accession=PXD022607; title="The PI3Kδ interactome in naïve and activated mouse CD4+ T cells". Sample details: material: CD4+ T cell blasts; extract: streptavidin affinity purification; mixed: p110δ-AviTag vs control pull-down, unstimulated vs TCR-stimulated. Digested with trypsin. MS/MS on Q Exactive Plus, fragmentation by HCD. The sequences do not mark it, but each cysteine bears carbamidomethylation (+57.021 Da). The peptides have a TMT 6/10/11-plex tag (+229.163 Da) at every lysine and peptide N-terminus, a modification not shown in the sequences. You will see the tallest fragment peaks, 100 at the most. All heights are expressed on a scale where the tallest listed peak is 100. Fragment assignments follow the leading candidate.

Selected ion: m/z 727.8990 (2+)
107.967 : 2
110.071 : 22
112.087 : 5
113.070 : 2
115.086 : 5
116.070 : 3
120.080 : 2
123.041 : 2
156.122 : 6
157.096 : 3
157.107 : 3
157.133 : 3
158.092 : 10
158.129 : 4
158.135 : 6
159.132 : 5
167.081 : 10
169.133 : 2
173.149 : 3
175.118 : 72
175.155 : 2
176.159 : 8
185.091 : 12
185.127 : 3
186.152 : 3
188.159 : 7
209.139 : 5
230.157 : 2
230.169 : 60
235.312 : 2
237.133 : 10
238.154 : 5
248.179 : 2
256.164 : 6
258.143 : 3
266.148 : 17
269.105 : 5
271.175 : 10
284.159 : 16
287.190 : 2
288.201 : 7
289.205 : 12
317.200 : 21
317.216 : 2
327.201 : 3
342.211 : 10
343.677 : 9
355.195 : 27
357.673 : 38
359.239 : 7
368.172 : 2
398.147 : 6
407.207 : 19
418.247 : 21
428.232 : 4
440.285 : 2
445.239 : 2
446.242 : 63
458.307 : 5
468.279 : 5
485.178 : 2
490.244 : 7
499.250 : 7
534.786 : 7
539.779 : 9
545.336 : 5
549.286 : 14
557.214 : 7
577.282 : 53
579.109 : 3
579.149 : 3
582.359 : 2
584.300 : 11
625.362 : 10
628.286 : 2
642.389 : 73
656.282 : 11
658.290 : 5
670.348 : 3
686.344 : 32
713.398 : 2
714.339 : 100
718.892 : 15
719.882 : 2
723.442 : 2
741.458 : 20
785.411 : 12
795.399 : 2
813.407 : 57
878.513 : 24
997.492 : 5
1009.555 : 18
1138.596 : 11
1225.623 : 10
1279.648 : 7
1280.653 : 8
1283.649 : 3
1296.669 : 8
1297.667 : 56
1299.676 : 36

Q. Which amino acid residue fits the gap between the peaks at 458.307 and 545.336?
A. That is a gap of 87.029, so it matches serine (S) (residue mass 87.032).

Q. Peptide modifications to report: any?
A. No, none.

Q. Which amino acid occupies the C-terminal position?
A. R (arginine).

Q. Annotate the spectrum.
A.
| m/z | ion |
|---|---|
| 175.118 | y1 |
| 288.201 | y2 |
| 359.239 | y3 |
| 458.307 | y4 |
| 545.336 | y5 |
| 642.389 | y6 |
| 741.458 | y7 |
| 878.513 | y8 |
| 1009.555 | y9 |
| 1138.596 | y10 |
| 317.200 | b1 |
| 446.242 | b2 |
| 577.282 | b3 |
| 714.339 | b4 |
| 813.407 | b5 |
| 407.207 | b5++ |
| 997.492 | b7 |
| 499.250 | b7++ |
| 584.300 | b9++ |
| 157.107 | y1-H2O |
| 158.092 | y1-NH3 |
| 271.175 | y2-NH3 |
| 342.211 | y3-NH3 |
| 625.362 | y6-NH3 |
| 723.442 | y7-H2O |
| 428.232 | b2-H2O |
| 795.399 | b5-H2O |
| 490.244 | b7-H2O++ |
| 539.779 | b8-H2O++ |
| 289.205 | a1 |
| 418.247 | a2 |
| 549.286 | a3 |
| 686.344 | a4 |
| 785.411 | a5 |
| 718.892 | prec-H2O++ |
| 157.096 | internal PS-CO |
| 157.133 | internal AL-CO |
| 167.081 | internal PS-H2O |
| 185.091 | internal PS |
| 185.127 | internal AL |
| 209.139 | internal HV-CO |
| 237.133 | internal HV |
| 258.143 | internal SVA |
| 266.148 | internal VPS-H2O |
| 269.105 | internal MH |
| 284.159 | internal VPS |
| 355.195 | internal PSVA |
| 368.172 | internal MHV |
| 398.147 | internal EMH |
| 468.279 | internal PSVAL |
| 110.071 | imm(H) |
| 112.087 | imm(R-NH3) |
| 230.169 | whole tag |

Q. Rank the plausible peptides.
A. SEMHVPSVALR
Posterior probability: 99%

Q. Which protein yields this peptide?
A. Phosphatidylinositol 4,5-bisphosphate 3-kinase catalytic subunit delta isoform (Pik3cd, O35904), residues 652 to 662 (other genes whose proteins hold it: 1).